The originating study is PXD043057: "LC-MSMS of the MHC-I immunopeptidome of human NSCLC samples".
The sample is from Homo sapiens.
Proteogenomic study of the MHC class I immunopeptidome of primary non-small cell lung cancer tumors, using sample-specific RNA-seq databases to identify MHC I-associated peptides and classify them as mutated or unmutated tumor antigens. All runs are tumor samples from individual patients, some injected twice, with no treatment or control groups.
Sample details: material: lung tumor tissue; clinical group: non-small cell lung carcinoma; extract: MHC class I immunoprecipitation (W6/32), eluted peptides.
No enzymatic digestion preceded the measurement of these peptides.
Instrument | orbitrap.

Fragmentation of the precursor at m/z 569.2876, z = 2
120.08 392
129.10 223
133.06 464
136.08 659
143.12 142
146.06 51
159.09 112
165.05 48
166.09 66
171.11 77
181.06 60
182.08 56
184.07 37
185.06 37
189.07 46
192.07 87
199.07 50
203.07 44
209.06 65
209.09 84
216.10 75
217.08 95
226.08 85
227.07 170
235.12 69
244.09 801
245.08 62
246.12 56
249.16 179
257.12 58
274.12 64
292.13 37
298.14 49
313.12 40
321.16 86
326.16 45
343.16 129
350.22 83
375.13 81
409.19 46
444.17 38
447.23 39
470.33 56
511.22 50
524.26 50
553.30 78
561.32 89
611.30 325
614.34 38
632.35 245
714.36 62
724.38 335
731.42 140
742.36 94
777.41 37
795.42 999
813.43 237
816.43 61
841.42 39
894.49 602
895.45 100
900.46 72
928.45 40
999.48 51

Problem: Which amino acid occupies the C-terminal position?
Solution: Y, that is, tyrosine.

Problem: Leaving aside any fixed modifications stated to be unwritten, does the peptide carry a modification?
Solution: No, there is none to report.

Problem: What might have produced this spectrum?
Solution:
#1 DQVALSWRY 99%

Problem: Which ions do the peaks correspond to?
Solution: 795.42 is y(6); 244.09 is b(2); 136.08 is imm Y; 894.49 is y(7); 724.38 is y(5); 611.30 is y(4); 227.07 is b(2)-NH3; 143.12 is VA-CO internal; 343.16 is b(3); 159.09 is imm W; 321.16 is y(2)-NH3; 226.08 is b(2)-H2O; 171.11 is VA internal; 216.10 is a(2); 274.12 is SW internal; 182.08 is y(1); 246.12 is SW-CO internal; 524.26 is y(3); 777.41 is y(6)-H2O

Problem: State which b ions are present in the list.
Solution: b2 and b3.

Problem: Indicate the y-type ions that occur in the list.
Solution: y1, y3, y4, y5, y6 and y7.

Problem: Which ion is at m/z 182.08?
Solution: That's y(1) at m/z 182.08, in other words the last residue (Y), charge 1+.

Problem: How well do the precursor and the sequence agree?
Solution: Error in ppm: -0.7 (calculated m/z 569.2880).